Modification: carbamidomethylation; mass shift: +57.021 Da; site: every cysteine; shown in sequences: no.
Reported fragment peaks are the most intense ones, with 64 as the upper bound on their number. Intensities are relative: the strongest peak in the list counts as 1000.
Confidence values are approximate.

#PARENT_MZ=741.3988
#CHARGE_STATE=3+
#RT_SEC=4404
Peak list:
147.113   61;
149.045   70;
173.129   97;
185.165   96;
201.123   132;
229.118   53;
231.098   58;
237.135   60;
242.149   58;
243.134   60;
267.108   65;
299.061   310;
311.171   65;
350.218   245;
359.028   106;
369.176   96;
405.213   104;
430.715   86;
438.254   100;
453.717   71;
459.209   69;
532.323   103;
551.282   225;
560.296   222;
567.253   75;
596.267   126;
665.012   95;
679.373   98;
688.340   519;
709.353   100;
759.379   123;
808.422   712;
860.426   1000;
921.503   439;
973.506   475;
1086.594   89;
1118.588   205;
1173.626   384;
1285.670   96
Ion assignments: 147.11 is y1+, 173.13 is internal SI-CO, 185.17 is a2+, 201.12 is internal SI, 237.14 is internal VH, 242.15 is internal IQ, 243.13 is internal IE, 267.11 is internal HE, 350.22 is b3+, 405.21 is y3-NH3+, 430.72 is y7++, 459.21 is internal SIEE, 532.32 is b5-H2O+, 551.28 is y4+, 679.37 is b6+, 688.34 is y5+, 759.38 is y6+, 808.42 is b7+, 860.43 is y7+, 921.50 is b8+, 973.51 is y8+, 1086.59 is y9+, 1118.59 is b10-H2O+, 1173.63 is y10+
Rank 1: IVHSIEEIQSLITAHEQFK
How sure: very high, 99%
Modified residues: none | Chemical formula: C100H160N26O31 | Theoretical neutral mass: 2221.1743 Da | Precursor error: +0.1 ppm | Explained intensity: 77% | Backbone bonds with an ion: 12 of 18 | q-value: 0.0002 | Protein: Alpha-actinin-2 (Actn2, Q9JI91) | Location: 544-562 | Organism: Mus musculus

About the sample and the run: Biological source: Mus musculus. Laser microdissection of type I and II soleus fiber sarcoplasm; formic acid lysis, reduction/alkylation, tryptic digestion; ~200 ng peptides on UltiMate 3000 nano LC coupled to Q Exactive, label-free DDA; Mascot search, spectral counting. Experimental condition: material: soleus muscle fiber sarcoplasm, laser-microdissected; extract: tryptic digest. Proteins were cut into peptides with trypsin. For these measurements the instrument was Q Exactive.